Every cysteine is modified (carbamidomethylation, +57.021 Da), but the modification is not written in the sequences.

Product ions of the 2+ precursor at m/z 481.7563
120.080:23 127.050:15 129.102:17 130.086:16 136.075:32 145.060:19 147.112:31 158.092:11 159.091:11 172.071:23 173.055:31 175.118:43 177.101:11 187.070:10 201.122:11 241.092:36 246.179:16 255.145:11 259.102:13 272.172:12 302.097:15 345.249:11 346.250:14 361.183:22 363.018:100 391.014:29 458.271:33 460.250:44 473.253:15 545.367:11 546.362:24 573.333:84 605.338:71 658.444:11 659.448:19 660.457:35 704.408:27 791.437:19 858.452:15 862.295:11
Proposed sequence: NGSVFSVPR
Posterior probability: 99%
PTMs: none; Formula: C42H67N13O13; Calculated monoisotopic mass: 961.4981 Da; Precursor error: -0.1 ppm; Backbone bonds with an ion: 6 of 8; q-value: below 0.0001; Taxon: Caenorhabditis elegans; Measured neutral mass: 961.498 Da; Order not shown by the fragments: N1-G2, S6-V7
Matched peaks:
175.118: y1
272.172: y2
458.271: y4
605.338: y5
704.408: y6
791.437: y7
172.071: b2
259.102: b3
158.092: y1-NH3
255.145: y2-NH3
241.092: b3-H2O
120.080: Imm-F

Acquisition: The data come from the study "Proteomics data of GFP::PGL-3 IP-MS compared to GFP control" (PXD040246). The sample derives from Caenorhabditis elegans. Recorded for this sample: material: embryos; treatment: heat stress (26 °C); extract: GFP-Trap immunoprecipitation. Digestion enzyme: trypsin. Instrument and fragmentation method: Orbitrap Exploris 480, HCD.